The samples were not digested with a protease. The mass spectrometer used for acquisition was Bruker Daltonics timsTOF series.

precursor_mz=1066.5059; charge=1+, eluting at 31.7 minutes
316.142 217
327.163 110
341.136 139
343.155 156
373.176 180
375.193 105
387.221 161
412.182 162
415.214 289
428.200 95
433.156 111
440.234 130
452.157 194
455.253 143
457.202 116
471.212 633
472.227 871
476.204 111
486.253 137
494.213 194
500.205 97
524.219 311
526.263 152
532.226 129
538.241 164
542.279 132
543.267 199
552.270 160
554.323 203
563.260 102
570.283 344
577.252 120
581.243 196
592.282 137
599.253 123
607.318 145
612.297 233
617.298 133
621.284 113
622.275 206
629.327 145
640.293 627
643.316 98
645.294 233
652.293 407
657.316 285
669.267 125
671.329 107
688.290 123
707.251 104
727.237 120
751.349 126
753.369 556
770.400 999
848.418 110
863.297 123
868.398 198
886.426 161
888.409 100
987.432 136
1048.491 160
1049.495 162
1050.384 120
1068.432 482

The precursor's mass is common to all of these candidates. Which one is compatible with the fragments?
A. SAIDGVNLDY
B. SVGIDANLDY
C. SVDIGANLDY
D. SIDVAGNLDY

Candidate D, SIDVAGNLDY. Matched b and y ions stand at 4 for A, 5 for B, 7 for C and 10 for D.

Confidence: confident, 99%
Peaks accounted for: b(8) (770.400); b(7)-NH3 (640.293); b(8)-NH3 (753.369); y(6) (652.293); y(4) (524.219); b(4) (415.214); b(7) (657.316); b(3) (316.142); b(6) (543.267); b(9)-NH3 (868.398); y(5) (581.243); precursor-NH3 (1049.495); a(4) (387.221); precursor-H2O (1048.491); NLD internal (343.155); b(5) (486.253); y(7) (751.349); y(5)-H2O (563.260)